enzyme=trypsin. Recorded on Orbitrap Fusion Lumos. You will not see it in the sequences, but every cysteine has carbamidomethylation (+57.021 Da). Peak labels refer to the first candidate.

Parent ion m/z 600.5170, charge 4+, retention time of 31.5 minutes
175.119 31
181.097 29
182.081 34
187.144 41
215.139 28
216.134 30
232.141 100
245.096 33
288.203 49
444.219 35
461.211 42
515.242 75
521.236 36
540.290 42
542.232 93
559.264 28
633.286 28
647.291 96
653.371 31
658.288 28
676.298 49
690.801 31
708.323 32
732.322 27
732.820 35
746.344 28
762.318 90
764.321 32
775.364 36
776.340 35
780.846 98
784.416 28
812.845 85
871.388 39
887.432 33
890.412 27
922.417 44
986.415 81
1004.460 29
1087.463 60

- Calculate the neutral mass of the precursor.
  2398.039 Da; that is (m/z − 1.00728) times 4.

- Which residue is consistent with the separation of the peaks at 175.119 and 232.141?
  The residue mass of glycine (G) is 57.021, which matches the gap of 57.022.

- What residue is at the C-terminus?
  R, arginine.

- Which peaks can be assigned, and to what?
  y1 at 175.119; y2 at 232.141; y4 at 461.211; y5 at 647.291; y6 at 762.318; y7 at 890.412; y8 at 1004.460; y10++ at 633.286; y11++ at 690.801; y12++ at 764.321; y13++ at 812.845; y13+++ at 542.232; b2 at 216.134; b6 at 676.298; b7 at 775.364; y12-CH4SO++ at 732.322; y13-CH4SO++ at 780.846; b6-H2O at 658.288; internal M(+15.99)P at 245.096; y12-CH4SO++ M+1 at 732.820

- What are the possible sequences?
  SKM(+15.99)PESVPM(+15.99)DNFNKDWNDGR, secure, 99%

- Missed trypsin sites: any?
  2, namely after K2 and K14.

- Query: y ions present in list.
  y1, y2, y4, y5, y6, y7, y8, y10, y11, y12 and y13.

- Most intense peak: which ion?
  The ion y2 accounts for m/z 232.141: the last 2 residues (GR), charge 1+.

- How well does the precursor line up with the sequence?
  Since the calculated m/z is 600.5152, the error works out to +3.0 ppm.